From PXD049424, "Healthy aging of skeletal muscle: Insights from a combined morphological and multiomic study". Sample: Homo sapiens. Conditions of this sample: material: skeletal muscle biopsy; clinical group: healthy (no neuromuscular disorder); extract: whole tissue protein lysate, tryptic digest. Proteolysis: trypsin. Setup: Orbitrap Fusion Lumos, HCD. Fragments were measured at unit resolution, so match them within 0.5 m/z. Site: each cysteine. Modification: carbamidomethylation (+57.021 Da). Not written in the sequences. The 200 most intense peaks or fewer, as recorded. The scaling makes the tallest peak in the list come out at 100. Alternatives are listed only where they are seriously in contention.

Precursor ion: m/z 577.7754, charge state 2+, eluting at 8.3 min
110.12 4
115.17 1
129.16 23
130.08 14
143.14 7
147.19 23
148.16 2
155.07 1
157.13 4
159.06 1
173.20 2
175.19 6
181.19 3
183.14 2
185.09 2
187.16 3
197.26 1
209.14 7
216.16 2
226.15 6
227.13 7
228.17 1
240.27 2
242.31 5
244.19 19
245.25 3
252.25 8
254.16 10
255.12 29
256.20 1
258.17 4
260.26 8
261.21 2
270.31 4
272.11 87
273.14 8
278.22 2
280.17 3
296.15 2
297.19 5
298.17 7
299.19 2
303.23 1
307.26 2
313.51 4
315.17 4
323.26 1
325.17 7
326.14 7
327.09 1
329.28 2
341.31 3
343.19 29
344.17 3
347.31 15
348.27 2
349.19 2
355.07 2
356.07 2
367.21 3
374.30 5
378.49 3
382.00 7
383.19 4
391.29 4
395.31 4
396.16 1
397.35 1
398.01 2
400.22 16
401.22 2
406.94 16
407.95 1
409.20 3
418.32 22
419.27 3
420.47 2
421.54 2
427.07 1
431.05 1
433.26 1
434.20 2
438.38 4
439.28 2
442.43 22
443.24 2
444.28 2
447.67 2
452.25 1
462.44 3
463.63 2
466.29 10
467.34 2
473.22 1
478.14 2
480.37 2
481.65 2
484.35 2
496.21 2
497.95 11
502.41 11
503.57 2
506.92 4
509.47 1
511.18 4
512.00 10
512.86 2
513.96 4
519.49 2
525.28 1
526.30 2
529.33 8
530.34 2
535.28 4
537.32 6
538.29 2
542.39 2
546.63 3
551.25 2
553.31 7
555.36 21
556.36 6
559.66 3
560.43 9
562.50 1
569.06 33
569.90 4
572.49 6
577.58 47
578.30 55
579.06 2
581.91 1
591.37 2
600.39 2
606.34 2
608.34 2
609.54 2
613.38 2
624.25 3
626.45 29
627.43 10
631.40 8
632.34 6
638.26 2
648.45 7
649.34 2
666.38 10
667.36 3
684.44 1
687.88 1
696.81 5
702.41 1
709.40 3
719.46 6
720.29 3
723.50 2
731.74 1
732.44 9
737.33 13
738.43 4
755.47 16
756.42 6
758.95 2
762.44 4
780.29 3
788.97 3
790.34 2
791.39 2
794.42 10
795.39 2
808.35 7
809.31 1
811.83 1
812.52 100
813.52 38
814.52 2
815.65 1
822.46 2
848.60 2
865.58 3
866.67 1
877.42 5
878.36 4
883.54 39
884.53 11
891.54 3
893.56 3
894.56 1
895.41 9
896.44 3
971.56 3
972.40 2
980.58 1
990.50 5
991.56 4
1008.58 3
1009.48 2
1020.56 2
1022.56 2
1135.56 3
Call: (fo)-NEAGEAHASIK
Certainty: 70%
Not ruled out: none in contention
Observed mass: 1153.536 Da
Marked peaks:
mz,ion
110.12,Imm-H
129.16,y1-H2O
143.14,b1
147.19,y1
244.19,a2
254.16,b2-H2O
255.12,b2-NH3
260.26,y2
272.11,b2
315.17,a3
325.17,b3-H2O
343.19,b3
347.31,y3
400.22,b4
401.22,b4 isotope
406.94,y8++
418.32,y4
419.27,y4 isotope
442.43,y9++
497.95,y10-H2O++
529.33,b5
530.34,b5 isotope
555.36,y5
556.36,y5 isotope
569.06,parent-H2O++
626.45,y6
627.43,y6 isotope
737.33,b7
755.47,y7
756.42,y7 isotope
794.42,y8-H2O
808.35,b8
809.31,b8 isotope
812.52,y8
813.52,y8 isotope
865.58,y9-H2O
866.67,y9-H2O isotope
877.42,b9-H2O
883.54,y9
884.53,y9 isotope
895.41,b9
896.44,b9 isotope
990.50,b10-H2O
1008.58,b10
1009.48,b10 isotope